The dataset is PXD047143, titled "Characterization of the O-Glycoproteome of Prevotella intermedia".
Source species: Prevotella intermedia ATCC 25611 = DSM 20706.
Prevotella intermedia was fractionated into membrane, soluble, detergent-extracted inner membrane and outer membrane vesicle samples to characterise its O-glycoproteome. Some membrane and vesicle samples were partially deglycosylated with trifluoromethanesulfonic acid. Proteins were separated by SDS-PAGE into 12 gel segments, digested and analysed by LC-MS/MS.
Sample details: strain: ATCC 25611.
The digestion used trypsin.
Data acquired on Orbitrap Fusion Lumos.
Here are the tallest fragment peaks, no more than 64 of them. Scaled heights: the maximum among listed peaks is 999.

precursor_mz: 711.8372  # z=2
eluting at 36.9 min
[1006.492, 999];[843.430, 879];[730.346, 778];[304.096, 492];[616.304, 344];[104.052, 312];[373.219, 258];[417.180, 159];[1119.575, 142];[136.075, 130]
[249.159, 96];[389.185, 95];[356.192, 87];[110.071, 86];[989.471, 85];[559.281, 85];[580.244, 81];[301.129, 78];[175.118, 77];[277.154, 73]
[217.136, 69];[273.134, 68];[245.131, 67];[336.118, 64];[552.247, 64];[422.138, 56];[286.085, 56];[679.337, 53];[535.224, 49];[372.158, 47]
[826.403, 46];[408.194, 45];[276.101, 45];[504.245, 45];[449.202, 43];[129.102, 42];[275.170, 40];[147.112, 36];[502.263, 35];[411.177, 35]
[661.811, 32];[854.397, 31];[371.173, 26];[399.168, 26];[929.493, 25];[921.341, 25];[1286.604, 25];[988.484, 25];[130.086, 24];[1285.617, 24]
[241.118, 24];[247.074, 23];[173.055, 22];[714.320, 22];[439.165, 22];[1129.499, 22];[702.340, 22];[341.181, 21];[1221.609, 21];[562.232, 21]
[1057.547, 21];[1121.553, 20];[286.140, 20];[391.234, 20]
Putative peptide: GDMLYLNGGEPTR
Posterior probability: 99%
Also possible: none close
Modifications: none
Mass error: -0.7 ppm
Order taken from the database: G1-D2, P11-T12
What each peak is: 1006.492 -> y9 | 843.430 -> y8 | 730.346 -> y7 | 304.096 -> b3 | 616.304 -> y6 | 104.052 -> imm(M) | 373.219 -> y3 | 417.180 -> b4 | 1119.575 -> y10 | 136.075 -> imm(Y) | 249.159 -> internal-LY-CO | 389.185 -> a4 | 356.192 -> y3-NH3 | 989.471 -> y9-NH3 | 559.281 -> y5 | 580.244 -> b5 | 175.118 -> y1 | 277.154 -> internal-LY | 217.136 -> internal-ML-CO | 245.131 -> internal-ML | 552.247 -> a5 | 286.085 -> b3-H2O | 826.403 -> y8-NH3 | 408.194 -> internal-MLY | 276.101 -> a3 | 502.263 -> y4 | 399.168 -> b4-H2O | 988.484 -> y9-H2O | 247.074 -> internal-DM | 173.055 -> b2 | 1129.499 -> b11-H2O | 562.232 -> b5-H2O